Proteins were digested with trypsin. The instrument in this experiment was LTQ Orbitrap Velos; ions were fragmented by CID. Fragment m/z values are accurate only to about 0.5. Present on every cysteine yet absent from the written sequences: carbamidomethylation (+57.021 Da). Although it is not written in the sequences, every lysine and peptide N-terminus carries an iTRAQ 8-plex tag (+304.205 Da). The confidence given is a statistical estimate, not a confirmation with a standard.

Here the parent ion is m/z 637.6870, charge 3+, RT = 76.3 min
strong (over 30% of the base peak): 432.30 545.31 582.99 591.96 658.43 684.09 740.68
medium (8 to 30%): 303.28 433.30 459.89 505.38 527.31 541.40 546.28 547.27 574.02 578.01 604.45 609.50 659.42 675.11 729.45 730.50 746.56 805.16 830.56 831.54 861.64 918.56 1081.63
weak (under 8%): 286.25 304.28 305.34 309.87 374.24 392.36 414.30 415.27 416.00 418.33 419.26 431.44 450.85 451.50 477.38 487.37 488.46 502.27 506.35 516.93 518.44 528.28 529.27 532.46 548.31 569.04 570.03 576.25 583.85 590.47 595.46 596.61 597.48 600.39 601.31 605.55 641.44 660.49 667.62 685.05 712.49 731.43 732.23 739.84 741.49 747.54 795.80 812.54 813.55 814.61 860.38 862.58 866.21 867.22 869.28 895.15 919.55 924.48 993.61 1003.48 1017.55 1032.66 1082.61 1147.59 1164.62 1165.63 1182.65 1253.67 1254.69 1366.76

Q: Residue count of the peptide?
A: 14 residues.

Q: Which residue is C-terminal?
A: Residue: arginine (R).

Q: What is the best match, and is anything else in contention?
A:
1) SLIQDGYTALLEQR (99%)

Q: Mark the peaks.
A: 303.28 is y2, 392.36 is b1, 414.30 is y3-H2O, 432.30 is y3, 433.30 is y3 13C, 459.89 is b6++, 477.38 is a2, 487.37 is b2-H2O, 505.38 is b2, 506.35 is b2 13C, 527.31 is y4-H2O, 541.40 is b7++, 545.31 is y4, 546.28 is y4 13C, 582.99 is b8-H2O++, 590.47 is a3, 591.96 is b8++, 641.44 is y5-NH3, 658.43 is y5, 659.42 is y5 13C, 675.11 is b10-H2O++, 684.09 is b10++, 712.49 is y6-NH3, 729.45 is y6, 730.50 is y6 13C, 740.68 is b11++, 746.56 is b4, 747.54 is b4 13C, 805.16 is b12++, 830.56 is y7, 831.54 is y7 13C, 861.64 is b5, 862.58 is b5 13C, 918.56 is b6, 919.55 is b6 13C, 993.61 is y8, 1081.63 is b7, 1082.61 is b7 13C, 1164.62 is b8-H2O, 1165.63 is y10, 1182.65 is b8, 1253.67 is b9, 1254.69 is b9 13C, 1366.76 is b10